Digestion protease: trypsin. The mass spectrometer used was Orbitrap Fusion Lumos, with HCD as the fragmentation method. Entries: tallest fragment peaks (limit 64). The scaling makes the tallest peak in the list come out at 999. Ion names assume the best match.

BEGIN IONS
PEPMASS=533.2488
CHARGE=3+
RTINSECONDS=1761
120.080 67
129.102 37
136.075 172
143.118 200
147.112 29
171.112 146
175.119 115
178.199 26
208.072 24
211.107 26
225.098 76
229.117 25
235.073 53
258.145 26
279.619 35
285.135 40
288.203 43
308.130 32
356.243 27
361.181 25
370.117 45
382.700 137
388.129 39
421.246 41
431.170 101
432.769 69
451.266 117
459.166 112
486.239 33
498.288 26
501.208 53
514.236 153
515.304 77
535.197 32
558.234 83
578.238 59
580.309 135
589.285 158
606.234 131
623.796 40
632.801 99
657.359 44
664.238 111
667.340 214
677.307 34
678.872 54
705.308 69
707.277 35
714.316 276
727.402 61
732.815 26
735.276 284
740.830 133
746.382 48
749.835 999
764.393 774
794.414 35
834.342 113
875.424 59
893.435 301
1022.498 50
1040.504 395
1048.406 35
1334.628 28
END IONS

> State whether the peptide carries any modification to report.
Yes, record dioxidation on M3.

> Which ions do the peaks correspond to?
y1 +R at 175.119, y2 +I at 288.203, y3 +Y at 451.266, y4 +E at 580.309, y5 +S at 667.340, y6 +P at 764.393, y6++ at 382.700, y7 +E at 893.435, y8 +F at 1040.504, y9++ +H at 589.285, y10++ +S at 632.801, y11++ +M(diox) at 714.316, y12++ +A at 749.835, b2 +VA at 171.112, b5 +M(diox)SH at 558.234, b5++ at 279.619, b6 +F at 705.308, b7 +E at 834.342, y6-H2O at 746.382, y7-H2O at 875.424, y8-H2O at 1022.498, y10-H2O++ at 623.796, y12-H2O++ at 740.830, a2 at 143.118, a6 at 677.307, SH internal at 225.098, AM(diox) internal at 235.073, HF internal at 285.135, M(diox)SH-H2O internal at 370.117, M(diox)SH internal at 388.129, AM(diox)SH internal at 459.166, SHFE internal at 501.208, M(diox)SHF internal at 535.197, immonium F at 120.080, immonium Y at 136.075

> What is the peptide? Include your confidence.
{"VAM(diox)SHFEPSEYIR": 0.90}

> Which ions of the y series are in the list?
y1, y2, y3, y4, y5, y6, y7, y8, y9, y10, y11 and y12.

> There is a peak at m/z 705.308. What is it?
m/z 705.308 is labelled b6, which refers to the first 6 residues (VAMSHF), charge 1+.